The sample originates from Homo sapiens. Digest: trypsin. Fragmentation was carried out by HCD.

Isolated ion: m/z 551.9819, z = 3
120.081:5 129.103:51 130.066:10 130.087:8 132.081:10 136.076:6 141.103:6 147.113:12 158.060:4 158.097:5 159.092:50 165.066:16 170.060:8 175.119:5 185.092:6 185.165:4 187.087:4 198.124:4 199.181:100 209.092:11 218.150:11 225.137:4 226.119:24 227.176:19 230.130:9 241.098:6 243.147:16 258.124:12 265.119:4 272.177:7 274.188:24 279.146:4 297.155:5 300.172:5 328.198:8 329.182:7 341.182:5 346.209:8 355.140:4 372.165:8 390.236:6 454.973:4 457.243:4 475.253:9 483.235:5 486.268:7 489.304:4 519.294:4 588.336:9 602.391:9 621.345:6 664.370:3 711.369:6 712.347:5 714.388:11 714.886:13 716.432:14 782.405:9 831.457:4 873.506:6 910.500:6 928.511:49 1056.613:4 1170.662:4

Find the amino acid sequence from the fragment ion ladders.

The precursor sits at m/z 551.9819 with charge 3+, so the neutral mass is 1652.924 Da.

y fragments, read from the C-terminus, starting with one water and one proton (19.018):
y1 147.113: +128.095 = K
y2 218.150: +71.037 = A
y3 346.209: +128.059 = Q
y4 475.253: +129.044 = tentatively E
y5 588.336: +113.083 = L/I
y6 716.432: +128.096 = K
y7 831.457: +115.025 = D
y8 928.511: +97.054 = P
y9 1056.613: +128.102 = K
Intact peptide (MH+) less the final y ion: 597.32 = residues left unassigned

These steps get as far as [gap 597.32]KPDKL[gap 129.044]QAK, leaving the gaps open. Each L may be isoleucine.

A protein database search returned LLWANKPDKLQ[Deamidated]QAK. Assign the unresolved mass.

Gap 597.32 -> LLWAN (597.327)
Gap 129.044 -> Q[Deamidated] (129.043)
Its calculated mass is 1652.925 Da, and the precursor gives 1652.924.

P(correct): 98%
Peak assignments:
mz,ion
129.103,y1-H2O
130.087,y1-NH3
147.113,y1
159.092,immonium W
199.181,a2
218.150,y2
227.176,b2
230.130,int WA-CO
243.147,int NK
258.124,int WA
272.177,int LW-CO
300.172,int LW
328.198,y3-H2O
329.182,y3-NH3
341.182,int KPD
346.209,y3
372.165,int WAN
457.243,y4-H2O
475.253,y4
588.336,y5
621.345,y11^2
711.369,int PDKLQ[Deamidated]Q
714.388,y12^2
714.886,y12^2 iso1
716.432,y6
831.457,y7
910.500,y8-H2O
928.511,y8
1056.613,y9